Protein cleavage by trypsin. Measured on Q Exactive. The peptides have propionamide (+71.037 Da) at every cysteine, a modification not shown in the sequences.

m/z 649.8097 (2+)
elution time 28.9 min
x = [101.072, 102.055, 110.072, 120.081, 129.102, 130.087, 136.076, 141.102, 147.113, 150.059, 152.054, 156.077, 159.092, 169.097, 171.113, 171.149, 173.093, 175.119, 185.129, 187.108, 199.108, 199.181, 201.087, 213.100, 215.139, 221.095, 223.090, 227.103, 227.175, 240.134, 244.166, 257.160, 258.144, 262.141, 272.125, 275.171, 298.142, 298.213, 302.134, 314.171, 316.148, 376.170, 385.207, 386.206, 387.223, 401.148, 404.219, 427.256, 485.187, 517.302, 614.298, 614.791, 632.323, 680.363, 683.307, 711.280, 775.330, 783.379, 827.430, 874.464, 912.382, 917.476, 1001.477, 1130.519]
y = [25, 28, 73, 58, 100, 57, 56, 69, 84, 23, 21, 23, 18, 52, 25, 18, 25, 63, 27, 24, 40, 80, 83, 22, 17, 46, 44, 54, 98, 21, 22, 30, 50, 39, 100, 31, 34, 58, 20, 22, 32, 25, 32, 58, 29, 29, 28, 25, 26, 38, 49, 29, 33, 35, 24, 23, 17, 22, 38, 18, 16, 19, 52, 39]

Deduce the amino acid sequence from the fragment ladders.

Precursor record: m/z 649.8097 | charge 2+ | neutral mass 1297.605 Da.

y series, read from the C-terminus, beginning at water plus a proton (19.018):
y1 147.113: +128.095 = K
y2 275.171: +128.058 = Q
y3 404.219: +129.048 = E
y4 517.302: +113.083 = L/I
y5 680.363: +163.061 = Y
y6 827.430: +147.067 = F
y7 1001.477: +174.047 = C(+71.04)
y8 1130.519: +129.042 = E
Subtract the last y ion from the whole peptide (MH+): 168.09 = possibly A + P (order not shown)

The b-ion series, read from the N-terminus, with a start of 1.007 (one proton):
b2 169.097: +168.090 = possibly A + P (order not shown)
b3 298.142: +129.045 = E

Partial sequence: [168.090]ECFYLEQK. Mass does not tell L from I, so L stands for either.

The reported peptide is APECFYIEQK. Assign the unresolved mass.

168.090 = AP (calculated 168.090)
Peptide mass: 1297.601 Da (calculated).

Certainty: 0.99
Peak identities:
| m/z | ion |
|---|---|
| 101.07 | immonium Q |
| 102.06 | immonium E |
| 120.08 | immonium F |
| 129.10 | y1-H2O |
| 130.09 | y1-NH3 |
| 136.08 | immonium Y |
| 141.10 | a2 |
| 147.11 | y1 |
| 169.10 | b2 |
| 257.16 | y2-H2O |
| 258.14 | y2-NH3 |
| 275.17 | y2 |
| 298.14 | b3 |
| 386.21 | y3-H2O |
| 401.15 | int. PEC |
| 404.22 | y3 |
| 485.19 | int. CFY |
| 517.30 | y4 |
| 680.36 | y5 |
| 711.28 | int. PECFY |
| 827.43 | y6 |
| 1001.48 | y7 |
| 1130.52 | y8 |